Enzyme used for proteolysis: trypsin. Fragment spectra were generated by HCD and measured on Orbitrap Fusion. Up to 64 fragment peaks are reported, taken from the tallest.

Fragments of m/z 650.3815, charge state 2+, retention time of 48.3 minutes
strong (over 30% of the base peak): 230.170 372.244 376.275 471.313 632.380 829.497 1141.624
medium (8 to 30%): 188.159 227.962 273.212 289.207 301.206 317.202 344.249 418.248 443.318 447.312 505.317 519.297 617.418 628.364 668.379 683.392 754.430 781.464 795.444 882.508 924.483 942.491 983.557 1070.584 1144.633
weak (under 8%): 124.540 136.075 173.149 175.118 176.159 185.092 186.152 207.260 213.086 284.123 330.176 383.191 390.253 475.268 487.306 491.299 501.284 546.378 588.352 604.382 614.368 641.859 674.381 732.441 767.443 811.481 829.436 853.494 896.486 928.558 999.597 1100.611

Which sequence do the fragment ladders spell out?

The uncharged mass of the precursor at m/z 650.3815 (2+) is 1298.748 Da.

y series, read from the C-terminus, starting from water plus a proton (19.018):
y1 376.275: +357.257 = K(+229.16)
y2 505.317: +129.042 = E
y3 668.379: +163.062 = Y
y4 781.464: +113.085 = L/I
y5 882.508: +101.044 = T
y6 983.557: +101.049 = T
Step from the final y ion to the whole peptide (MH+): 316.20 = S with the terminal +229.16

b ions: N-terminus first, starting mass one proton (1.007):
b1 317.202: +316.195 = S with the terminal +229.16
b2 418.248: +101.046 = T
b3 519.297: +101.049 = T
b4 632.380: +113.083 = L/I
b5 795.444: +163.064 = Y
b6 924.483: +129.039 = E
From the last b ion up to MH+ less water: 357.26 = K(+229.16)

The spectrum matches (tmt)-STTLYEK(tmt), whose calculated mass is 1298.749 Da. The ladders do not distinguish L from I.

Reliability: 0.99
Fragment assignments: immonium Y 136.075 | whole tag 230.170 | a1 289.207 | b1 317.202 | y1 376.275 | a2 390.253 | b2 418.248 | y2-H2O 487.306 | a3 491.299 | b3-H2O 501.284 | y2 505.317 | b3 519.297 | a4 604.382 | b4-H2O 614.368 | b4 632.380 | y3 668.379 | a5 767.443 | y4 781.464 | b5 795.444 | y5 882.508 | a6 896.486 | b6 924.483 | y6 983.557